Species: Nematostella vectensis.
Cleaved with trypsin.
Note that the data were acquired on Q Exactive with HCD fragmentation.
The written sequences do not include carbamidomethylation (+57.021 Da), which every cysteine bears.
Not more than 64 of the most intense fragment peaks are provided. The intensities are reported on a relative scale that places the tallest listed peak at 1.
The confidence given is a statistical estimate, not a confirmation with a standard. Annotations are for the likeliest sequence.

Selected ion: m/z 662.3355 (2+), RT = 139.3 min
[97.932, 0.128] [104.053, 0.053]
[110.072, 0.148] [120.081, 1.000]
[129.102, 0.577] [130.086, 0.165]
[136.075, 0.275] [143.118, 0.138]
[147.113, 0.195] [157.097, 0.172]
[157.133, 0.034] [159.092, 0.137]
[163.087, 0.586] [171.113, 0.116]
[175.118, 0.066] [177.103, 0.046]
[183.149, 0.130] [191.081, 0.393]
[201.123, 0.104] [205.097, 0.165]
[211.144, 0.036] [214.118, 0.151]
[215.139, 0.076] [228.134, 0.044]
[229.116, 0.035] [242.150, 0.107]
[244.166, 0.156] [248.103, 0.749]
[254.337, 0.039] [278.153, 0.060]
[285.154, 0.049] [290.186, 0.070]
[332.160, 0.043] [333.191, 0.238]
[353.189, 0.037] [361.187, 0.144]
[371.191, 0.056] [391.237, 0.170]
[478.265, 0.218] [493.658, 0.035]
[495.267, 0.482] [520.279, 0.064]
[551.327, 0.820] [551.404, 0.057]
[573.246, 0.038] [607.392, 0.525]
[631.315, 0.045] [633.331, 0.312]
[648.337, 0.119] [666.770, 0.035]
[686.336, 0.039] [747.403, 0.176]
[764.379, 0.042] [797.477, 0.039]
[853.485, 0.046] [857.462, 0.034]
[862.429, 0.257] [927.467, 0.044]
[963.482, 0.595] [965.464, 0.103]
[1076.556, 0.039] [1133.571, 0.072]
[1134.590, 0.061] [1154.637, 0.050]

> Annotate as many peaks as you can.
y1 147.113, y2 278.153, y3 391.237, y4 520.279, y5 648.337, y6 747.403, y7 862.429, y8 963.482, y9 1076.556, b1 191.081, b2 248.103, b3 361.187, y1-H2O 129.102, y1-NH3 130.086, y5-NH3 631.315, a1 163.087, a3 333.191, int GI-CO 143.118, int GI 171.113, int IT 215.139, int VQ 228.134, int QEL 371.191, M immonium 104.053, F immonium 120.081

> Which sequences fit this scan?
(+43.01)-FGITDVQELMK
ID confidence: high, 90%

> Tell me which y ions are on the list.
y1, y2, y3, y4, y5, y6, y7, y8 and y9.

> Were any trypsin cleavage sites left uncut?
Missed cleavages: none.

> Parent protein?
Opine dehydrogenase domain-containing protein (NEMVEDRAFT_v1g179381, A7RLH1), residues 391 to 401.